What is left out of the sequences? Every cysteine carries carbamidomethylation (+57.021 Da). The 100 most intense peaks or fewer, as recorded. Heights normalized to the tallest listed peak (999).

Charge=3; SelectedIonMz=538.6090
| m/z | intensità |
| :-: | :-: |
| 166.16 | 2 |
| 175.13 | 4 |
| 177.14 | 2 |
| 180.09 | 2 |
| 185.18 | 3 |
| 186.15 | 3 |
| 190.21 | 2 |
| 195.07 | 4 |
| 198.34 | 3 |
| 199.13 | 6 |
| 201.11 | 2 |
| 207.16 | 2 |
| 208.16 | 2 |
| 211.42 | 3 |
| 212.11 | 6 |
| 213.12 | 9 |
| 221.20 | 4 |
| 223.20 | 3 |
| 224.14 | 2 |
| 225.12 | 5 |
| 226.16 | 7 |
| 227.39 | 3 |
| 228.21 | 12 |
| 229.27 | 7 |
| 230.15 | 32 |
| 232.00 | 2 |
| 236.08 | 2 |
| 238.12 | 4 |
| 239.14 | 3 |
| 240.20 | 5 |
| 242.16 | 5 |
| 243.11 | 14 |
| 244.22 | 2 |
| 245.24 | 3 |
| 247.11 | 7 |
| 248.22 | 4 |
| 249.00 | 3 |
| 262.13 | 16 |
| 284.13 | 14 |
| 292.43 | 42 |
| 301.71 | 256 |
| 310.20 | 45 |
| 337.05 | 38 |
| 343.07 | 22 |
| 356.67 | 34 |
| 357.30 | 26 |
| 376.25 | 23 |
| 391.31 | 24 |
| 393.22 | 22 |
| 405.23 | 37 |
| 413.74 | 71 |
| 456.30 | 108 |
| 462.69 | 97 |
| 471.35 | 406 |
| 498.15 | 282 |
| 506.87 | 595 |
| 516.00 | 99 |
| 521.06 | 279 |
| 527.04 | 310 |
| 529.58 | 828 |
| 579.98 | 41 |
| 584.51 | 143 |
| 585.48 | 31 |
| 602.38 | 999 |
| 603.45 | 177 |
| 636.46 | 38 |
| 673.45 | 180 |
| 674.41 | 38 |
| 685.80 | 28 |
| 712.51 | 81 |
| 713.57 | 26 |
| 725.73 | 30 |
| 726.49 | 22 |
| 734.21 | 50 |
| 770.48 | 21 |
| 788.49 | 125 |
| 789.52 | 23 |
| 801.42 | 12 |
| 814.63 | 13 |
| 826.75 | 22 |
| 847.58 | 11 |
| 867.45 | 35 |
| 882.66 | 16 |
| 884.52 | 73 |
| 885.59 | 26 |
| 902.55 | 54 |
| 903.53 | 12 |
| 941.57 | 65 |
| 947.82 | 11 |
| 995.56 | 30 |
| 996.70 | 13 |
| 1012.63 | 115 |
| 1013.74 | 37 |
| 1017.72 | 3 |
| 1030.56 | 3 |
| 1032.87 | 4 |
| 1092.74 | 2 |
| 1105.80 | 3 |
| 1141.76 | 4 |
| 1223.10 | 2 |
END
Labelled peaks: {"376.25": "y3 +TQK", "602.38": "y5 +PE", "301.71": "y5++", "673.45": "y6 +A", "788.49": "y7 +D", "902.55": "y8 +N", "516.00": "y9++ +Q", "579.98": "y10++ +Q", "636.46": "y11++ +L", "456.30": "b4", "584.51": "b5 +Q", "712.51": "b6 +Q", "413.74": "b7++ +N", "941.57": "b8 +D", "471.35": "b8++", "1012.63": "b9 +A", "506.87": "b9++", "770.48": "y7-H2O", "884.52": "y8-H2O", "995.56": "b9-NH3", "462.69": "b8-H2O++ or b8-NH3++", "498.15": "b9-H2O++ or b9-NH3++", "603.45": "y5 isotope", "674.41": "y6 isotope", "713.57": "b6 isotope", "789.52": "y7 isotope", "885.59": "y8-H2O isotope", "903.53": "y8 isotope", "996.70": "b9-NH3 isotope", "1013.74": "b9 isotope"}
Candidate: KVDLQQNDAPETQK [0.99]
Mods: none | Calculated mass: 1612.8057 Da | Backbone bonds with an ion: 8 of 13 | Species: Staphylococcus aureus | Neutral mass: 1612.805 Da | Residues whose order the peaks leave open: K1-D3, P10-E11, T12-K14

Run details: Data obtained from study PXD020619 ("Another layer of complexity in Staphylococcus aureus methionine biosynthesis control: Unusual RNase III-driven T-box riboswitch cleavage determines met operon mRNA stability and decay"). Derived from Staphylococcus aureus subsp. aureus str. Newman. Sample conditions: strain: Newman; material: cells; medium: chemically defined medium without methionine; treatment: methionine addition after methionine deprivation; dose: 10 mM methionine. The peptides result from digestion with trypsin. MS2 resolution: low (0.5 m/z tolerance).